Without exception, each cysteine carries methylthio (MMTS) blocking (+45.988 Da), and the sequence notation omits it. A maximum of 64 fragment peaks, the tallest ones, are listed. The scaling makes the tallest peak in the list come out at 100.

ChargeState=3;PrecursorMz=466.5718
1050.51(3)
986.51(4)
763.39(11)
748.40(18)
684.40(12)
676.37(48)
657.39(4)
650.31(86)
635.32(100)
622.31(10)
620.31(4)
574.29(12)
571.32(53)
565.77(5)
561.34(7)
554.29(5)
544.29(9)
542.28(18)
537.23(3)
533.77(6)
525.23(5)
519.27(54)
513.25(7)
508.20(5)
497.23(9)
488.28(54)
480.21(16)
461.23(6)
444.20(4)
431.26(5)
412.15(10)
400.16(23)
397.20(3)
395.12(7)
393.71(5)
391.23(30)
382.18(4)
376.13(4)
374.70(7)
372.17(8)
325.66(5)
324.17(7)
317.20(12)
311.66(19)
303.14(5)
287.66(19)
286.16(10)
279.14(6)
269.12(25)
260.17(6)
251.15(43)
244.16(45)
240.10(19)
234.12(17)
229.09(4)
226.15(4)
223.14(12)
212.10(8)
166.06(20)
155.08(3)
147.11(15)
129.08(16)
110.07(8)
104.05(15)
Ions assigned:
431.26: y4
488.28: y5
635.32: y6
748.40: y7
374.70: y7++
1050.51: y10
251.15: b2
519.27: b5
650.31: b6
325.66: b6++
763.39: b7
571.32: y6-CH4SO
684.40: y7-CH4SO
986.51: y10-CH4SO
565.77: y11-NH3++
622.31: a6
155.08: int. PG
229.09: int. GNG
269.12: int. PGN
400.16: int. PGNM
513.25: int. PGNML
104.05: imm M
110.07: imm H
Suggested sequence: IHPGNMLM[Oxidation]GNGLK
Match confidence: confident
Mods: oxidation on M8
Formula: C59H100N18O17S2
Calculated mass: 1396.6955 Da
Error: -1.4 ppm
Share of listed intensity explained: 54%
Observed mass: 1396.694 Da

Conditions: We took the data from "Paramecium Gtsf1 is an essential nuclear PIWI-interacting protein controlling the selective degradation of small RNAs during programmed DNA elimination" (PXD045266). This sample is of Paramecium triaurelia origin. Conditions of this sample: strain: 51; material: whole cells; time: about 1.5 h before onset of autogamy; extract: anti-FLAG immunoprecipitation. Proteins were proteolysed with trypsin. MS instrument: LTQ Orbitrap Elite.